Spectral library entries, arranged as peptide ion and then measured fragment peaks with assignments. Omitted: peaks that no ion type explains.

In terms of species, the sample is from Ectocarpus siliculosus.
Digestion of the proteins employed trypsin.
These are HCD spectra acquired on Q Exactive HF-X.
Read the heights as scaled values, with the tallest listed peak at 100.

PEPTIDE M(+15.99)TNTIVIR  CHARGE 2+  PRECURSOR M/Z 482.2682
72.082 30 imm(V)
74.061 23 imm(T)
86.097 40 imm(L/I)
87.056 6 imm(N)
175.119 65 y1
185.092 13 b2-CH4SO
198.088 12 internal-TN-H2O
216.098 6 internal-TN
221.096 38 a2
231.081 7 b2-H2O
249.091 46 b2
271.176 8 y2-NH3
288.203 35 y2
299.136 5 b3-CH4SO
363.133 7 b3
387.272 100 y3
399.746 33 y7-H2O²⁺
446.171 9 b4-H2O
450.270 11 p-CH4SO²⁺
464.180 7 b4
473.266 14 p-H2O²⁺
473.760 16 p-NH3²⁺
500.356 59 y4
601.405 59 y5
697.437 7 y6-H2O
698.418 13 y6-NH3
715.447 83 y6
816.493 24 y7
Estimated confidence: 0.99

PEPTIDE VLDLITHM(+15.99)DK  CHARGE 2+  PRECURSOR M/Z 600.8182
84.081 16 imm(K-NH3)
86.097 71 imm(L/I)
104.053 5 imm(M)
110.072 19 imm(H)
129.103 33 y1-H2O
130.087 12 y1-NH3
147.113 23 y1
185.165 100 a2
201.123 18 internal-LD-CO
213.160 40 b2
215.141 7 internal-IT
229.119 15 internal-LD
328.187 60 b3
342.202 15 internal-LDL
409.175 12 y3
413.278 8 a4
437.232 8 y7²⁺
441.271 13 b4
482.233 5 y4-CH4SO
494.740 16 y8²⁺
546.233 16 y4
551.284 19 y9²⁺
568.823 7 p-CH4SO²⁺
583.285 15 y5-CH4SO
647.282 41 y5
696.367 14 y6-CH4SO
760.367 26 y6
809.456 7 y7-CH4SO
873.454 16 y7
924.479 24 y8-CH4SO
988.477 38 y8
1101.569 7 y9
Estimated confidence: 0.99

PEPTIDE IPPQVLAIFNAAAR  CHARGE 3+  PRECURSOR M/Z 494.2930
120.081 100 imm(F)
157.134 7 internal-LA-CO
158.093 6 y1-NH3
175.119 20 y1
183.149 8 a2
185.129 8 internal-LA
211.144 6 b2
226.118 7 internal-PQ
246.156 8 y2
262.119 11 internal-FN
317.193 23 y3
323.171 11 internal-PPQ
325.185 4 internal-PQV
388.230 32 y4
422.239 17 internal-PPQV
436.256 5 b4
485.247 7 y5-NH3
502.271 56 y5
507.328 6 a5
535.324 35 b5
606.360 30 internal-PPQVLA
632.314 12 y6-NH3
648.409 11 b6
649.338 45 y6
691.448 6 a7
719.444 46 b7
762.426 7 y7
832.524 15 b8
Estimated confidence: 0.99

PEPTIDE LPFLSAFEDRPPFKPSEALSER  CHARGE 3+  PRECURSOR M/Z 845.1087
175.119 21 y1
183.149 25 a2
201.123 8 internal-LS
211.144 30 b2
217.134 24 internal-PF-CO
245.128 35 internal-PF
358.212 47 b3
443.301 11 a4
471.297 11 b4
757.413 28 y13²⁺
807.413 45 y21³⁺
814.923 11 y14²⁺
815.425 14 y14²⁺ isotope
823.442 8 b14²⁺
879.443 15 y15²⁺
888.439 26 y8
952.980 33 y16²⁺
988.497 38 y17²⁺
1023.504 12 y18-NH3²⁺
1032.012 100 y18²⁺
1088.553 62 y19²⁺
1162.095 52 y20²⁺
1210.615 13 y21²⁺
Estimated confidence: 0.99